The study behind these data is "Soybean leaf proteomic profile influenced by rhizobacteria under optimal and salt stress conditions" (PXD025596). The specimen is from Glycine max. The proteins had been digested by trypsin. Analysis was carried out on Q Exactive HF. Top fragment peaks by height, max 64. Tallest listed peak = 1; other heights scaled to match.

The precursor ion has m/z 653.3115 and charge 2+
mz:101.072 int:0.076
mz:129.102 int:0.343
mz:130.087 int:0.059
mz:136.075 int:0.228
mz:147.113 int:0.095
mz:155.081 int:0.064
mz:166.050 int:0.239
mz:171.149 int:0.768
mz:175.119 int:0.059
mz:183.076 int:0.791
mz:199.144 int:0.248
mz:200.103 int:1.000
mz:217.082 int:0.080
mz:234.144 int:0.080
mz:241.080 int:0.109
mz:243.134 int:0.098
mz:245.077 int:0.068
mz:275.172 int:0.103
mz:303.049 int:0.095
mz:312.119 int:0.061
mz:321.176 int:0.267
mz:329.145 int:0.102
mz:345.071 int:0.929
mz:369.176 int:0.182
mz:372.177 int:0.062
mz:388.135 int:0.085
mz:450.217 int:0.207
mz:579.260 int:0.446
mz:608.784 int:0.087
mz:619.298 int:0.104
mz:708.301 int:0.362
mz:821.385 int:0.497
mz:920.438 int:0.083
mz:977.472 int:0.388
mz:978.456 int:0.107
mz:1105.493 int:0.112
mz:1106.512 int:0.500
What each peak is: 101.072 is Imm-Q, 129.102 is y1-H2O, 130.087 is y1-NH3, 147.113 is y1, 183.076 is b2-NH3, 200.103 is b2, 217.082 is ES internal, 234.144 is y2, 243.134 is LE internal, 312.119 is b3-NH3, 321.176 is y3, 329.145 is b3, 372.177 is LEE internal, 388.135 is EEE internal, 450.217 is y4, 579.260 is y5, 608.784 is y11-H2O^2+, 708.301 is y6, 821.385 is y7, 977.472 is y9, 1106.512 is y10
Shortlist:
#1 AQEGVLEEESSK	99%
Calculated monoisotopic mass: 1304.6096 Da | Intensity explained: 62% | Bonds covered: 9 of 11 | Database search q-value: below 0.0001 | Protein: isoamylase (LOC100806342, K7KU93) | Position in protein: 72-83 | Observed mass: 1304.608 Da | Residues whose order the peaks leave open: A1-Q2, G4-V5